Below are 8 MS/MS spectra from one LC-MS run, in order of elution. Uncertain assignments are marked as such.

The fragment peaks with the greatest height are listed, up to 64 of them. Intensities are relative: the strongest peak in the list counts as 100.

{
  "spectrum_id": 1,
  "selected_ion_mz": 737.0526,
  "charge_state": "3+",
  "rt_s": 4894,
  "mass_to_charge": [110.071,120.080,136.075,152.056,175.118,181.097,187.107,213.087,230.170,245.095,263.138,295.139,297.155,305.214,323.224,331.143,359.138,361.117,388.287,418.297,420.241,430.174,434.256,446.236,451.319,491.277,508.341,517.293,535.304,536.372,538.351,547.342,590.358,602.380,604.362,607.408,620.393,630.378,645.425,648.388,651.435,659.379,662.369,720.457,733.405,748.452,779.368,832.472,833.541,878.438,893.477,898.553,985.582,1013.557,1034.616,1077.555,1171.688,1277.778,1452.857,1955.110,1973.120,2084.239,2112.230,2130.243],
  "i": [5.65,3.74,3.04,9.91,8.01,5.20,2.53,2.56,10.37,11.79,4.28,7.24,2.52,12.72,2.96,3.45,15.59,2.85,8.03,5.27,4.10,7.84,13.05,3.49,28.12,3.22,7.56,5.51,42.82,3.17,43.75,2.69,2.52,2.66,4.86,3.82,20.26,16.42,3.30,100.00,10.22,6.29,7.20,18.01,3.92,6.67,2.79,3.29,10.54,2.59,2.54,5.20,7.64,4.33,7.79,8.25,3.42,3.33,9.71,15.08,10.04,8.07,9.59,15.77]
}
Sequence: (+304.21)-ETIPM(+15.99)NASNLS(+79.97)LSK(+304.21)
ID confidence: 98%
Explained intensity: 60%
Taxon: Mus musculus
Assigned peaks: 245.095 PM(+15.99) internal, 305.214 intact tag, 359.138 PM(+15.99)N internal, 430.174 PM(+15.99)NA internal, 434.256 b1, 451.319 y1, 517.293 b2-H2O, 535.304 b2, 538.351 y2, 620.393 a3, 630.378 b3-H2O, 648.388 b3, 651.435 y3, 720.457 y4-H3PO4, 833.541 y5-H3PO4, 1013.557 b7-CH4SO, 1034.616 y7-H3PO4, 1077.555 b7

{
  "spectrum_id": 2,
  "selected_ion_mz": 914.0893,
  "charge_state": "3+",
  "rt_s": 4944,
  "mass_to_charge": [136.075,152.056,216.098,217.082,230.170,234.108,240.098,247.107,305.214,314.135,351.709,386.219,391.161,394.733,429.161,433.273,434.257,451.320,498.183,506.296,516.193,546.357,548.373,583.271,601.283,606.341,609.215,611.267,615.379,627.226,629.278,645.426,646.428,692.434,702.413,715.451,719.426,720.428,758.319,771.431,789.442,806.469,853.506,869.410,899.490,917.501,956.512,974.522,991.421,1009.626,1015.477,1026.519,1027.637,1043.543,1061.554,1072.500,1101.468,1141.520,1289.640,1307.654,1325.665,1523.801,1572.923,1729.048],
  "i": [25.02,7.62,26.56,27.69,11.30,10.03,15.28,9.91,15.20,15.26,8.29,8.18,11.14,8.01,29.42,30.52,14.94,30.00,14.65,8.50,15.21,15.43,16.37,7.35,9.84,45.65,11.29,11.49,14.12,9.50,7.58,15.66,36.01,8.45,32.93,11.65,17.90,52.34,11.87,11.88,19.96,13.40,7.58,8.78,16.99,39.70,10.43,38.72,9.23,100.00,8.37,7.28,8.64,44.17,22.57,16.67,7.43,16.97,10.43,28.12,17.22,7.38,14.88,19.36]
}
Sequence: (+304.21)-QLS(+79.97)SSQGSYTVVQPTDDSLEQS
ID confidence: 65%
Competing matches: (+304.21)-QLSS(+79.97)SQGSYTVVQPTDDSLEQS [20%]; (+304.21)-QLSSS(+79.97)QGSYTVVQPTDDSLEQS [10%]
Too few site-determining ions to place the modification firmly.
Taxon: Mus musculus
Assigned peaks, assuming the first: 136.075 Imm-Y, 216.098 y2-H2O, 217.082 y2-NH3, 234.108 y2, 305.214 intact tag, 314.135 PTD internal, 429.161 PTDD internal, 433.273 b1, 516.193 PTDDS internal, 546.357 b2, 615.379 b3-H3PO4, 629.278 PTDDSL internal, 702.413 b4-H3PO4, 789.442 b5-H3PO4, 869.410 b5-H2O, 917.501 b6-H3PO4, 974.522 b7-H3PO4, 991.421 y9, 1015.477 b6, 1061.554 b8-H3PO4, 1072.500 b7, 1101.468 y10-H2O, 1141.520 b8-H2O, 1325.665 b10-H3PO4, 1523.801 b12-H3PO4

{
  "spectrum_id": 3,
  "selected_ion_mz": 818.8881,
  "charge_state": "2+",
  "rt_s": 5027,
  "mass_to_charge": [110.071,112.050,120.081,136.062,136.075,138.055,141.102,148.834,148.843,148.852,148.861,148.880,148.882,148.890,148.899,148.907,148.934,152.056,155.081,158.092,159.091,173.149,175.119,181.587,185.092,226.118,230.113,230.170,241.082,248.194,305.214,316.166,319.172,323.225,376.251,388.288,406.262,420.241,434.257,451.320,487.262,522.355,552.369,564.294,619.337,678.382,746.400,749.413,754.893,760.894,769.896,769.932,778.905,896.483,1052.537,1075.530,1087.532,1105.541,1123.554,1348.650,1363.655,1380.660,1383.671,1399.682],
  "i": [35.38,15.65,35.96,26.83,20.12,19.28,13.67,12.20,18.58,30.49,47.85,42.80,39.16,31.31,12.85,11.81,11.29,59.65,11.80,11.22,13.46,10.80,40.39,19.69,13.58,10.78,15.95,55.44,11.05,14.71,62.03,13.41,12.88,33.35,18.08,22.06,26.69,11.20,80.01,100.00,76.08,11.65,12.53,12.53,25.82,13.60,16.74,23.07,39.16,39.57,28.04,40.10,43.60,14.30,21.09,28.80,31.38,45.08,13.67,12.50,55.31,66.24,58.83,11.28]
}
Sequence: (+304.21)-EPFAFSS(+79.97)PASGR
ID confidence: 80%
Competing matches: (+304.21)-EPFAFS(+79.97)SPASGR [15%]
Too few site-determining ions to place the modification firmly.
Taxon: Mus musculus
Assigned peaks, assuming the first: 120.081 Imm-F, 158.092 y1-NH3, 175.119 y1, 305.214 intact tag, 316.166 PFA internal, 319.172 y3, 406.262 a1, 434.257 b1, 487.262 y5, 678.382 b3, 749.413 b4, 769.896 prec-H3PO4++, 896.483 b5, 1052.537 b7-H3PO4, 1105.541 y11-H3PO4

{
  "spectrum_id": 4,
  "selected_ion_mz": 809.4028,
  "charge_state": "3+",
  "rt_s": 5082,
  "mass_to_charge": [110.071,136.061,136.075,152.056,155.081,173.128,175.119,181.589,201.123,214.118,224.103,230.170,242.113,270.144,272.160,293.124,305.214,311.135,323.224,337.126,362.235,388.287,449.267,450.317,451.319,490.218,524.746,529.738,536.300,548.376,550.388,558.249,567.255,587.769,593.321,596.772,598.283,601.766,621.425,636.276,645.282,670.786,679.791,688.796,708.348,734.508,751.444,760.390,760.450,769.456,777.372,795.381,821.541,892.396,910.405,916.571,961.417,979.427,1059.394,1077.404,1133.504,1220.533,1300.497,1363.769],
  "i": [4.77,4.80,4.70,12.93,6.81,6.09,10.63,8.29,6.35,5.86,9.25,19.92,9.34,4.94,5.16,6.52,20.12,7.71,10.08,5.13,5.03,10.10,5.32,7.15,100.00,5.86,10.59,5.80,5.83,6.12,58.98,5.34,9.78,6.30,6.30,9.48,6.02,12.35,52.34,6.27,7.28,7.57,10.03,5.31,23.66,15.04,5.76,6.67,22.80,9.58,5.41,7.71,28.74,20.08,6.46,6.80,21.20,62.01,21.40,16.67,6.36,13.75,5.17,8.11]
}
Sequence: (+304.21)-GSSGDSDS(+79.97)PGSSSLSLAVK(+304.21)
ID confidence: 90%
Competing matches: (+304.21)-GSSGDS(+79.97)DSPGSSSLSLAVK(+304.21) [5%]
Too few site-determining ions to place the modification firmly.
Explained intensity: 62%
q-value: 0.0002
Taxon: Mus musculus
Assigned peaks, assuming the first: 155.081 PG internal, 173.128 SL-CO internal, 201.123 SL internal, 224.103 PGS-H2O internal, 242.113 PGS internal, 272.160 SLA internal, 305.214 intact tag, 362.235 b1, 449.267 b2, 451.319 y1, 536.300 b3, 550.388 y2, 593.321 b4, 621.425 y3, 708.348 b5, 734.508 y4, 777.372 b6-H2O, 795.381 b6, 821.541 y5, 892.396 b7-H2O, 910.405 b7, 979.427 b8-H3PO4, 1059.394 b8-H2O, 1077.404 b8, 1133.504 b10-H3PO4, 1220.533 b11-H3PO4, 1300.497 b11-H2O

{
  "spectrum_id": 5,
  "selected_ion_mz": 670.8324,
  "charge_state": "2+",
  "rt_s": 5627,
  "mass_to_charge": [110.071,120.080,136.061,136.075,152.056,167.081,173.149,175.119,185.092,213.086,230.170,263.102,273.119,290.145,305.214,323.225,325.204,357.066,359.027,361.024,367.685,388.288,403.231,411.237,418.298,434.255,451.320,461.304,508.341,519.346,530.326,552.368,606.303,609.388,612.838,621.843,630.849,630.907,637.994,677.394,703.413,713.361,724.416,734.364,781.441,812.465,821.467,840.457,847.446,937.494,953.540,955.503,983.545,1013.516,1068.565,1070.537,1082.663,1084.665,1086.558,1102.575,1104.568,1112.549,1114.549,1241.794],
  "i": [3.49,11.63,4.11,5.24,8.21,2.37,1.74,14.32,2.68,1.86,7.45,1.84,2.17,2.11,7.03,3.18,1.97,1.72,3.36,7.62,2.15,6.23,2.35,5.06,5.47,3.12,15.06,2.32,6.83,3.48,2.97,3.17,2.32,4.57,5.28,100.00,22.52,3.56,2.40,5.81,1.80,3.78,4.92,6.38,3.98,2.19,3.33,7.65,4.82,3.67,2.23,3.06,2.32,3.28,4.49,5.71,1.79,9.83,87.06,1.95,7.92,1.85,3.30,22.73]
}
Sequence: (+304.21)-GVS(+79.97)FYLDR
ID confidence: 99%
Explained intensity: 35%
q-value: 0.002
Taxon: Mus musculus
Assigned peaks: 120.080 Imm-F, 136.075 Imm-Y, 175.119 y1, 273.119 y2-NH3, 290.145 y2, 305.214 intact tag, 403.231 y3, 461.304 b2, 530.326 b3-H3PO4, 621.843 prec-H3PO4++, 677.394 b4-H3PO4, 713.361 y5, 840.457 b5-H3PO4, 953.540 b6-H3PO4, 1068.565 b7-H3PO4

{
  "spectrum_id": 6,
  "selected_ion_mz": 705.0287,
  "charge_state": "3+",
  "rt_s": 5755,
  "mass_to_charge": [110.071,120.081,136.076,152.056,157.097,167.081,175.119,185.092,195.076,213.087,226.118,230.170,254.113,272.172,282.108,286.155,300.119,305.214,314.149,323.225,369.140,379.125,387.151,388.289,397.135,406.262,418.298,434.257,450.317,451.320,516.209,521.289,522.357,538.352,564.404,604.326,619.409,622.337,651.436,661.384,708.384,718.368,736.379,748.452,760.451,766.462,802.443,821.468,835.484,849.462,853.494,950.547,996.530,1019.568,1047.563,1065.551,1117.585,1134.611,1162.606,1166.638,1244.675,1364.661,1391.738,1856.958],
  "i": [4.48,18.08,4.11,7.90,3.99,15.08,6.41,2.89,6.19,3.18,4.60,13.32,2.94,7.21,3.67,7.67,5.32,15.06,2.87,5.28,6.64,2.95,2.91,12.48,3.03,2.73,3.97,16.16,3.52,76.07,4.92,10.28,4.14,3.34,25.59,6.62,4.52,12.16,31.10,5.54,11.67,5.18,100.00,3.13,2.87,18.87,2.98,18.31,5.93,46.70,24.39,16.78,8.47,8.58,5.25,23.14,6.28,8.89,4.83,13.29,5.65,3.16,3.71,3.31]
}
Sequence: (+304.21)-ESTNIFS(+79.97)PSDSLK(+304.21)
ID confidence: 99%
Explained intensity: 77%
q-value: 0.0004
Taxon: Mus musculus
Assigned peaks: 120.081 Imm-F, 157.097 PS-CO internal, 167.081 PS-H2O internal, 185.092 PS internal, 282.108 PSD-H2O internal, 300.119 PSD internal, 305.214 intact tag, 387.151 PSDS internal, 406.262 a1, 434.257 b1, 451.320 y1, 521.289 b2, 564.404 y2, 604.326 b3-H2O, 622.337 b3, 651.436 y3, 708.384 a4, 718.368 b4-H2O, 736.379 b4, 748.452 y4-H2O, 766.462 y4, 821.468 a5, 835.484 y5-H2O, 849.462 b5, 853.494 y5, 950.547 y6, 996.530 b6, 1019.568 y7-H3PO4, 1065.551 b7-H3PO4, 1162.606 b8-H3PO4, 1166.638 y8-H3PO4, 1364.661 b10-H3PO4

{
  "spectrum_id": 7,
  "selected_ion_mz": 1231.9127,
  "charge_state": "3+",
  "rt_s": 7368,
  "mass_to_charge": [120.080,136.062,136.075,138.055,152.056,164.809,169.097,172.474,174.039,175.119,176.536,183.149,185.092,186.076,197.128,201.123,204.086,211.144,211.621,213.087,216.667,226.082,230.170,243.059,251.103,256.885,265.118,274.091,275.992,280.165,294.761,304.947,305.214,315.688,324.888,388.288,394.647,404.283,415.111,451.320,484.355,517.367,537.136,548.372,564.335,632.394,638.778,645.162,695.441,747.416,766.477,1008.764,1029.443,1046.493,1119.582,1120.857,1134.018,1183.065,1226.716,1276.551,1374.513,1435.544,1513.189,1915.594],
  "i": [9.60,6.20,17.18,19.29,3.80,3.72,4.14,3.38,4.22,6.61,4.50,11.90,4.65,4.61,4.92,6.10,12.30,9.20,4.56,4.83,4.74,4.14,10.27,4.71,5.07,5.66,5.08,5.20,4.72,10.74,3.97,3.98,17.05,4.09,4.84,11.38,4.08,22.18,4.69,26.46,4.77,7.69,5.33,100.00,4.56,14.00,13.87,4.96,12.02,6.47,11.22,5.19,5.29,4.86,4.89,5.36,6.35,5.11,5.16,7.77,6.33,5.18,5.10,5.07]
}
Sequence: (+304.21)-VLDDS(+79.97)DDDDLSSDAGSLYEAPLSYAFPK(+304.21)
ID confidence: 90%
Explained intensity: 54%
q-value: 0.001
Taxon: Mus musculus
Assigned peaks: 120.080 Imm-F, 136.075 Imm-Y, 169.097 AP internal, 183.149 PL-CO internal, 201.123 LS internal, 211.144 PL internal, 251.103 SY internal, 305.214 intact tag, 404.283 b1, 451.320 y1, 517.367 b2, 548.372 y2, 632.394 b3, 695.441 y3, 747.416 b4, 766.477 y4, 1029.443 b6, 1046.493 b7-H3PO4, 1226.716 y8, 1276.551 b9-H3PO4

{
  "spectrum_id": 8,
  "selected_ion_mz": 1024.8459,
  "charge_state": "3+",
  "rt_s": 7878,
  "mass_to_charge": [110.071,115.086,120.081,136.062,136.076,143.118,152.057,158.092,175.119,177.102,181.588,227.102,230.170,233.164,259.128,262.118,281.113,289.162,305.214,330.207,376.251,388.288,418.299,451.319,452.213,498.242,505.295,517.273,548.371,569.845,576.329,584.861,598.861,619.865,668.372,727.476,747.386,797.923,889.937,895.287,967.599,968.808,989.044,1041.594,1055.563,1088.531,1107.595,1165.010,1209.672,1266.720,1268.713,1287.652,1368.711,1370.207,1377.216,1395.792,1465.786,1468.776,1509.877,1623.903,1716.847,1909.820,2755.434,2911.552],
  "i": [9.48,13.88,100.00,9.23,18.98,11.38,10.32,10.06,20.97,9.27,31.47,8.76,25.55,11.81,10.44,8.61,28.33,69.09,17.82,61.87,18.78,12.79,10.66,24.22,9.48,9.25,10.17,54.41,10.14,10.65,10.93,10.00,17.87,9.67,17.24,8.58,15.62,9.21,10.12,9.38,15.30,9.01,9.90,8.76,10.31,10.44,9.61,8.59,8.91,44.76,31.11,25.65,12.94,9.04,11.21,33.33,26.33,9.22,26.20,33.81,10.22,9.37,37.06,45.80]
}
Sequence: (+304.21)-GIIRPGS(+79.97)LDAEIDSLTSM(+15.99)LADLDGGR
ID confidence: 90%
Explained intensity: 25%
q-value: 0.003
Taxon: Mus musculus
Assigned peaks: 158.092 y1-NH3, 175.119 y1, 289.162 y3, 305.214 intact tag, 517.273 y5, 727.476 b4-NH3, 747.386 b11++, 967.599 b7-H3PO4, 1165.010 y22++, 1287.652 y13-CH4SO, 1395.792 b11-H3PO4, 1623.903 b13-H3PO4

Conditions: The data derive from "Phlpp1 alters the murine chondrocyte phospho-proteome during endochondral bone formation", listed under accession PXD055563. Derived from Mus musculus. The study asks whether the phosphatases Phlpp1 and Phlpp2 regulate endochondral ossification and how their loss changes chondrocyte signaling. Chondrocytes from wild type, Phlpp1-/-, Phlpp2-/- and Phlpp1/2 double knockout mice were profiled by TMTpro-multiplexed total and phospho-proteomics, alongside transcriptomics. The sample: material: chondrocytes; extract: phosphopeptide enriched (Fe-NTA); fraction: 09. Digestion enzyme: trypsin. The instrument was Orbitrap Fusion Lumos.